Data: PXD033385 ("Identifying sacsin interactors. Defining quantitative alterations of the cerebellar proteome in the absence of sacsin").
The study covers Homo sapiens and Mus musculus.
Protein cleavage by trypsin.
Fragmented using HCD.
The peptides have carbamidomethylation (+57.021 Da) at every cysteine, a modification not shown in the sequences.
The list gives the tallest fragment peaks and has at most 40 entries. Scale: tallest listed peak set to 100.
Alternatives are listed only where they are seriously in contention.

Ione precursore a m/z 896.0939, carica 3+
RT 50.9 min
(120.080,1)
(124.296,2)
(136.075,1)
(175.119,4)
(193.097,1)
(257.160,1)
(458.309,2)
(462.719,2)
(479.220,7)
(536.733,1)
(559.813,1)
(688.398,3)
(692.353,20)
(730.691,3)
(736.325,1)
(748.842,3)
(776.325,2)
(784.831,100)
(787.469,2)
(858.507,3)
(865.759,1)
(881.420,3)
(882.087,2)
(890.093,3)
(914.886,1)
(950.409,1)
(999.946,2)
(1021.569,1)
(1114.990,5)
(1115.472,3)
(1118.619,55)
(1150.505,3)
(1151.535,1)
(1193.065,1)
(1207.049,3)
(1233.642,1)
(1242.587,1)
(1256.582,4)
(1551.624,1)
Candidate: GYFEDRRPSANCDPYAVTEAIVR (prob. 99%)
Chemical formula: C116H176N34O38S
Theoretical neutral mass: 2685.2605 Da
Intensity explained: 81%
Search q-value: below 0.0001
Measured neutral mass: 2685.260 Da
Marked peaks:
imm(F) 120.080
imm(Y) 136.075
y1 175.119
a2 193.097
y2-NH3 257.160
y4 458.309
b7(2+) 462.719
y10(2+) 559.813
y6 688.398
b13-NH3(2+) 776.325
b13(2+) 784.831
y7 787.469
y8 858.507
p-H2O(3+) 890.093
b15(2+) 914.886
b16(2+) 950.409
b17(2+) 999.946
y9 1021.569
b19(2+) 1114.990
y10 1118.619
b20(2+) 1150.505
b21(2+) 1207.049
y11 1233.642
b22(2+) 1256.582
b13-NH3 1551.624